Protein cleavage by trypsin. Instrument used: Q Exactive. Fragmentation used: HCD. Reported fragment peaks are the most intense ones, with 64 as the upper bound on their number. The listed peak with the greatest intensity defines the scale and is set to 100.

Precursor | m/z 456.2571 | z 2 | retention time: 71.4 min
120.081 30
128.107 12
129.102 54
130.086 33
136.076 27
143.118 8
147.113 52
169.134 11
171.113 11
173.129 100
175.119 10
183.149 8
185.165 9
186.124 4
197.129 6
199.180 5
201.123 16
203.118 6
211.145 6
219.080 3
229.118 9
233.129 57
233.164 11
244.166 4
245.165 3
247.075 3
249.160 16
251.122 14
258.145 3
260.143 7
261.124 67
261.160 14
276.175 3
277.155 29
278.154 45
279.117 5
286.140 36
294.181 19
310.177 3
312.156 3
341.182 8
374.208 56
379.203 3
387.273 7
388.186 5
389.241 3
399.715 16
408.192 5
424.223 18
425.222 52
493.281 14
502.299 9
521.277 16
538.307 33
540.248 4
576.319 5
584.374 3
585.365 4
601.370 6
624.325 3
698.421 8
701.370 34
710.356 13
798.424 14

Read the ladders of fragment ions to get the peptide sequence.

The uncharged mass of the precursor at m/z 456.2571 (2+) is 910.500 Da.

y series, reading in from the C-terminus, initial value water plus a proton (19.018):
y1 147.113: +128.095 = K
y2 278.154: +131.041 = M
y3 425.222: +147.068 = F
y4 538.307: +113.085 = L/I
y5 701.370: +163.063 = Y
y6 798.424: +97.054 = P
End of the y ladder to MH+: 113.08 = L/I

Series: b; read from: N-terminus; start: a proton (1.007):
b2 211.145: +210.138 = a mass that would fit L/I + P
b3 374.208: +163.063 = Y

The matched peptide reads IPYLFMK and has a calculated mass of 910.499 Da. The mass differences alone cannot distinguish L from I.

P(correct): 0.99
Ion assignments: y1 +K 147.113, y2 +M 278.154, y3 +F 425.222, y4 +L 538.307, y5 +Y 701.370, y6 +P 798.424, y6++ 399.715, b2 +IP 211.145, b3 +Y 374.208, y1-H2O 129.102, y1-NH3 130.086, y2-H2O 260.143, y2-NH3 261.124, y3-NH3 408.192, y4-NH3 521.277, a2 183.149, int. LF-CO 233.164, int. YL-CO 249.160, int. FM-CO 251.122, int. LF 261.160, int. YL 277.155, int. FM 279.117, int. YLF 424.223, imm(F) 120.081, imm(Y) 136.076